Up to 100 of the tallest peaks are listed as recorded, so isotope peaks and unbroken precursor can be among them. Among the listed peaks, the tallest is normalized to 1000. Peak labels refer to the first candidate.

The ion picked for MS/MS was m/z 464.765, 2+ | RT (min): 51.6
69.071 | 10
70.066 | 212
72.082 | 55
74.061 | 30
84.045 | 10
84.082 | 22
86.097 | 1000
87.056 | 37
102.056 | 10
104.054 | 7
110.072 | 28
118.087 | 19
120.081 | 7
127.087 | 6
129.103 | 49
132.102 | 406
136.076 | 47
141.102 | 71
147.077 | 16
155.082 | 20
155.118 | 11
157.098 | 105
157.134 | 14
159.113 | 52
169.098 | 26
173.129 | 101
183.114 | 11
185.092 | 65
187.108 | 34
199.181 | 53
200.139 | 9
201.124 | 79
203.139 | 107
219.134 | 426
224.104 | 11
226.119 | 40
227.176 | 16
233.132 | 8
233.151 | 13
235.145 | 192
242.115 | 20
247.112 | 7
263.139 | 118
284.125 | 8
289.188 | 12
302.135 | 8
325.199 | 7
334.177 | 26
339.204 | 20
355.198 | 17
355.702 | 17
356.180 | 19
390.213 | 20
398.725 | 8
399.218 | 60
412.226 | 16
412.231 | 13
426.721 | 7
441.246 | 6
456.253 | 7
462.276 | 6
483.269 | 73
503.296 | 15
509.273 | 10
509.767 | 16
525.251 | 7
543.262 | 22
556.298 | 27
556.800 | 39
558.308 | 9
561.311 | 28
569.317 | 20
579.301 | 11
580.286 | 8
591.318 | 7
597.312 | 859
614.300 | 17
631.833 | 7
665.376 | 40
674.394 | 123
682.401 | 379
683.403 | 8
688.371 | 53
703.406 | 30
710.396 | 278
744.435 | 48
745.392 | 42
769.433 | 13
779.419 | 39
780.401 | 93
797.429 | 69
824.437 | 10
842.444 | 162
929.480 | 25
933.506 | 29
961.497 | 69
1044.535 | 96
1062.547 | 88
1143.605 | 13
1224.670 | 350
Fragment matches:
- 132.102: y1+
- 219.134: y2+
- 325.199: b3+
- 412.231: b4+
- 483.269: b5+
- 597.312: b6+
- 710.396: b7+
- 355.702: b7++
- 797.429: b8+
- 399.218: b8++
- 201.124: y2-H2O+
- 233.132: b5-H2O++
- 579.301: b6-H2O+
- 580.286: b6-NH3+
- 779.419: b8-H2O+
- 780.401: b8-NH3+
- 390.213: b8-H2O++
- 569.317: a6+
- 682.401: a7+
- 769.433: a8+
- 456.253: prec-NH3++
- 141.102: int(PA-CO)
- 169.098: int(PA)
- 70.066: immonium P
- 86.097: immonium L/I
- 87.056: immonium N
- 683.403: a7+ 13C
Peptide: RPASANISL
Est. probability: 99%
PTMs: none
Bond coverage: 6 of 8
Protein: Lysine-specific demethylase PHF2 (PHF2, O75151)
Location: 272-280
Observed mass: 927.515 Da
Order not shown by the fragments: R1-A3

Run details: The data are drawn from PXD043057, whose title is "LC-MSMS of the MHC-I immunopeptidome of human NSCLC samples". Species of origin: Homo sapiens. Recorded for this sample: material: lung tumor tissue; clinical group: non-small cell lung carcinoma; extract: MHC class I immunoprecipitation (W6/32), eluted peptides. The peptides were not produced by a protease digestion step. Spectra from orbitrap.